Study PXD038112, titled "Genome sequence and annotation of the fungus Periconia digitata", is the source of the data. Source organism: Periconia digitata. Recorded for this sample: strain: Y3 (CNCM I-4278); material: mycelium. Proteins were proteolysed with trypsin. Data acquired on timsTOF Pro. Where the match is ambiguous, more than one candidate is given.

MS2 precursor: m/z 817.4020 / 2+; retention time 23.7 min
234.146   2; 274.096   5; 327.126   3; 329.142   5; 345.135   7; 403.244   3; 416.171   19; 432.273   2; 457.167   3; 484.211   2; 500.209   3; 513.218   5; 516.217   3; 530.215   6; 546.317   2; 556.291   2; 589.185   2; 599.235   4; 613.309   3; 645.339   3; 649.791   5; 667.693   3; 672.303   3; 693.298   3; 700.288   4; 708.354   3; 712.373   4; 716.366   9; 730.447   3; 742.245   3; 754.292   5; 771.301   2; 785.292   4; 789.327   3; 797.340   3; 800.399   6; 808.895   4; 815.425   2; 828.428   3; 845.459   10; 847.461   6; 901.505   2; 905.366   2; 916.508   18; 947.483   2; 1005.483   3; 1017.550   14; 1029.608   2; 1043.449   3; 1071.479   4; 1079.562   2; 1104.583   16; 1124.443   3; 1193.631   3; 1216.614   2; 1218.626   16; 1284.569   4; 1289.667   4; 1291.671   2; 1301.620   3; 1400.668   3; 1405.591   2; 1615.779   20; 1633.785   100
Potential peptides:
  SDAAANSTADALNVVSK	very strong
PTMs: none
Molecular formula: C66H112N20O28
Monoisotopic mass: 1632.7955 Da
Precursor error: -3.7 ppm
Matched intensity: 67%
Bonds covered: 12 of 16
Source protein: Nucleolar protein 16 (PDIGIT_LOCUS5888, A0A9W4XLF7)
Protein positions: 80-96
Organism: Periconia digitata
Order not fixed by the main ion series: S1-D2, A11-L12, S16-K17
Peaks accounted for: {"y2+": 234.146, "b4-H2O+": 327.126, "internal DAAA": 329.142, "b4+": 345.135, "b5+": 416.171, "y4+": 432.273, "b6+": 530.215, "y5+": 546.317, "b7-H2O+": 599.235, "y13++": 645.339, "b8-H2O+": 700.288, "y15++": 716.366, "y7+": 730.447, "b9+": 789.327, "precursor-NH3++": 808.895, "y8-NH3+": 828.428, "y8+": 845.459, "y9+": 916.508, "y10+": 1017.550, "b12-NH3+": 1071.479, "y11+": 1104.583, "y12+": 1218.626, "b14-NH3+": 1284.569, "y13+": 1289.667, "b14+": 1301.620, "b15+": 1400.668, "precursor+": 1633.785}